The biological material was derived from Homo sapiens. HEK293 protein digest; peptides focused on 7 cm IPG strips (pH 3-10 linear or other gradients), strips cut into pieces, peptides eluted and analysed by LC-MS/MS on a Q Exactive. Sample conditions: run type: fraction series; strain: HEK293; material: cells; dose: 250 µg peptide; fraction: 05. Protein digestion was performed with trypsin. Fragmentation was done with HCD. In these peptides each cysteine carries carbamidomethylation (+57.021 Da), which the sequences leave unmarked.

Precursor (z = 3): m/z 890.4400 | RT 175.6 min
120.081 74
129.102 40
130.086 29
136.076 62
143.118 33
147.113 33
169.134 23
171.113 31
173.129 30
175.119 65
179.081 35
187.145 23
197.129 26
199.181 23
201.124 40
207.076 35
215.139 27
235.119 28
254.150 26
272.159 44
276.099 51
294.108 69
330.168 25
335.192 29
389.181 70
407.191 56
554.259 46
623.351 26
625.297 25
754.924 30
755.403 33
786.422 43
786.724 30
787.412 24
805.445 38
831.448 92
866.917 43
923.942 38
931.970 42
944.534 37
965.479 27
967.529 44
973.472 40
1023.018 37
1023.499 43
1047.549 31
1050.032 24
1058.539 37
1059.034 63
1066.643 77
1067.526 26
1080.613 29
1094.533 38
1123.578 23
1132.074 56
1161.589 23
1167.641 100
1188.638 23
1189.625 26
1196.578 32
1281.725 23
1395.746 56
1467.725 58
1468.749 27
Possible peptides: {"(+43.01)-YSLFAVVNHQGTLESGHYTSFIR": "99%"}
Modifications: carbamylation on the N-terminus
Elemental formula: C121H177N33O36
Intensity explained: 56%
Peak labels: {"120.08": "imm(F)", "136.08": "imm(Y)", "143.12": "internal-AV-CO", "171.11": "internal-AV", "173.13": "internal-SL-CO", "175.12": "y1", "179.08": "a1", "187.15": "internal-TL-CO", "197.13": "internal-TL-H2O", "201.12": "internal-SL", "207.08": "b1", "215.14": "internal-TL", "254.15": "internal-GTL-H2O", "272.16": "internal-GTL", "276.10": "b2-H2O", "294.11": "b2", "330.17": "internal-LES", "389.18": "b3-H2O", "407.19": "b3", "554.26": "b4", "623.35": "y5", "625.30": "b5", "786.42": "y6", "866.92": "y15^2", "923.94": "y16^2", "973.47": "y17^2", "1023.02": "y18^2", "1050.03": "y19-NH3^2", "1058.54": "y19^2", "1059.03": "y19^2 13C", "1067.53": "y9", "1132.07": "y20^2", "1196.58": "y10", "1467.73": "y13"}